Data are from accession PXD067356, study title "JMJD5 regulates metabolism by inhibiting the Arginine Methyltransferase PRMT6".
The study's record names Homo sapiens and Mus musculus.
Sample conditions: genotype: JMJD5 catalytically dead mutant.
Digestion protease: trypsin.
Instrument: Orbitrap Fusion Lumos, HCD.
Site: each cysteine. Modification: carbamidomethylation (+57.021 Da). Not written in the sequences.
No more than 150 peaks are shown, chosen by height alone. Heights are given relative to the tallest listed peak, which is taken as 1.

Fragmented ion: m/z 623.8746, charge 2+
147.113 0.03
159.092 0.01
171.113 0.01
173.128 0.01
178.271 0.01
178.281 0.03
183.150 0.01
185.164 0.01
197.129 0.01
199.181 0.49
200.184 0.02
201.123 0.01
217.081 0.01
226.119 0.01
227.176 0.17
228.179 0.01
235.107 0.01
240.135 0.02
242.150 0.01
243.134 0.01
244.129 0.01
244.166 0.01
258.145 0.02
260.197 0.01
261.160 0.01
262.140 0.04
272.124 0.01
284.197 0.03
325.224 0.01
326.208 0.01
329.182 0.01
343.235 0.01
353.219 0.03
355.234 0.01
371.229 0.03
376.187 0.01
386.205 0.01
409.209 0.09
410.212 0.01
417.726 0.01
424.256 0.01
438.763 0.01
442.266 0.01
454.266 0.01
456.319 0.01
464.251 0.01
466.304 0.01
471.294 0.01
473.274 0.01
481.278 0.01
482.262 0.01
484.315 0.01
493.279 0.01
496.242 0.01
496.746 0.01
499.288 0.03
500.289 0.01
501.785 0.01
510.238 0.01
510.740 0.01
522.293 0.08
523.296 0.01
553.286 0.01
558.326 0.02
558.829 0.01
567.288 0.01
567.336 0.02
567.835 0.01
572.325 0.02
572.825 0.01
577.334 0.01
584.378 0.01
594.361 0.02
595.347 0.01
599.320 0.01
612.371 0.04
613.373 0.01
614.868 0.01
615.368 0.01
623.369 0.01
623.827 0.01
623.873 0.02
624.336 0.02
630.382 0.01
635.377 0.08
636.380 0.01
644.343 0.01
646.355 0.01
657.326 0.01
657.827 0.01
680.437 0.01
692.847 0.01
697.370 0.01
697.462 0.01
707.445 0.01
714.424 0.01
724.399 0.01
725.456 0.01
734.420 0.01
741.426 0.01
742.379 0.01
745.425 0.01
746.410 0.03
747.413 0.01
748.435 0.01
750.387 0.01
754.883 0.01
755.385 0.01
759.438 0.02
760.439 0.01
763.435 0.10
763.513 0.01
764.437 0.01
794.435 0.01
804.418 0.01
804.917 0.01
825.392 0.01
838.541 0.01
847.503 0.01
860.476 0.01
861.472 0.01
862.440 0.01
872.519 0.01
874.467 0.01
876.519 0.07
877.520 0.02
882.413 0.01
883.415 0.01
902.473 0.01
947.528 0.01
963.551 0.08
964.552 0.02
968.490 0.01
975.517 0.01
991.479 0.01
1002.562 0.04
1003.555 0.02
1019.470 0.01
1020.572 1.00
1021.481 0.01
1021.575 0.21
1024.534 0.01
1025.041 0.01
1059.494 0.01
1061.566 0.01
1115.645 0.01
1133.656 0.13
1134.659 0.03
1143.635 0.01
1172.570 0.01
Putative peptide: LLGSLQLLFDK (confidence 99%)
Mods: none
Elemental formula: C59H99N13O16
Precursor error: +1.1 ppm
Explained intensity: 84%
Bonds covered: 10 of 10
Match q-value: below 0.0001
Source protein: E3 ubiquitin-protein ligase TRIM8 (TRIM8, Q9BZR9)
Position in protein: 282-292
Organism: Homo sapiens
Residues whose order the peaks leave open: none
Fragment annotation:
y1 147.11
internal LG 171.11
internal SL-CO 173.13
a2 199.18
a2+i 200.18
internal SL 201.12
b2 227.18
b2+i 228.18
internal LGS-H2O 240.14
internal LQ 242.15
y2-H2O 244.13
internal LGS 258.15
internal LF 261.16
y2 262.14
b3 284.20
internal SLQ 329.18
a4 343.24
b4-H2O 353.22
internal LQL 355.23
b4 371.23
internal LFD 376.19
internal GSLQ 386.21
y3 409.21
y3+i 410.21
y7(2+) 438.76
internal SLQL 442.27
a5 456.32
b5-H2O 466.30
y8-H2O(2+) 473.27
b5 484.32
y9-H2O(2+) 501.79
y4 522.29
y4+i 523.30
y10-H2O(2+) 558.33
y10-H2O(2+)+i 558.83
y10(2+) 567.34
y10(2+)+i 567.84
a6 584.38
b6-H2O 594.36
b6-NH3 595.35
b6 612.37
b6+i 613.37
precursor-H2O(2+) 614.87
precursor-H2O(2+)+i 615.37
precursor(2+) 623.87
y5 635.38
y5+i 636.38
a7 697.46
b7-H2O 707.45
b7 725.46
y6-H2O 745.43
y6-NH3 746.41
y6-NH3+i 747.41
y6 763.44
y6+i 764.44
b8 838.54
y7 876.52
y7+i 877.52
y8 963.55
y8+i 964.55
y9-H2O 1002.56
y9 1020.57
y9+i 1021.58
y10-H2O 1115.65
y10 1133.66
y10+i 1134.66